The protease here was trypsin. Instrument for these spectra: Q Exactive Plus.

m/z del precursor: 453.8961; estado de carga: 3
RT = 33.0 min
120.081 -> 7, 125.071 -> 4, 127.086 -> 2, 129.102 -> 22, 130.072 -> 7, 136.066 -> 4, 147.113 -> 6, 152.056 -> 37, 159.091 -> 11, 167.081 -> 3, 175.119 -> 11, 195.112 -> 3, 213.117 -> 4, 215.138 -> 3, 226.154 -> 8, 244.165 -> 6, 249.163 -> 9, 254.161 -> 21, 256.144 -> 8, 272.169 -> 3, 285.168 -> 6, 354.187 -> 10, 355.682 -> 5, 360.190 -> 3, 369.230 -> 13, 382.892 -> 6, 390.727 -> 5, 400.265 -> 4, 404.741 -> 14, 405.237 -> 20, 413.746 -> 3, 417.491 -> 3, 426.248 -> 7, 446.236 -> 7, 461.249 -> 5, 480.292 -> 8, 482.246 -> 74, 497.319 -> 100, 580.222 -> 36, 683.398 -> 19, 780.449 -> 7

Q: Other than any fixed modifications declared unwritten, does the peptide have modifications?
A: Yes, the following: phosphorylation on S3.

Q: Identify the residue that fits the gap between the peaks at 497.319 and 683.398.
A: The residue mass of tryptophan (W) is 186.079, which matches the gap of 186.079.

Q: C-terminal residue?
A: It is lysine (K).

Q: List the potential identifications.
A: RQS[+79.9663]AGPWPRPK
Probability: 99%

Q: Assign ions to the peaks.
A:
129.10,y_1-H2O
147.11,y_1
159.09,immonium W
213.12,b_4-H3PO4++
226.15,y_2-H2O
244.17,y_2
249.16,y_4++
254.16,internal PR
285.17,b_2
354.19,b_3-H3PO4
390.73,y_6++
400.27,y_3
480.29,y_4-NH3
482.25,b_5-H3PO4
497.32,y_4
580.22,b_5
683.40,y_5
780.45,y_6

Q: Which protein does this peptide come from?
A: RAS protein activator like-3 (RASAL3, Q86YV0), residues 829 to 839.

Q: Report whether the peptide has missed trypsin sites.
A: Missed cleavages: 1; C-terminal to R1.

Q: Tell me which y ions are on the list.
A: y1, y2, y3, y4, y5 and y6.

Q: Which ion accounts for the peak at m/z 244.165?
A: m/z 244.165 is y_2: the last 2 residues (PK), charge 1+.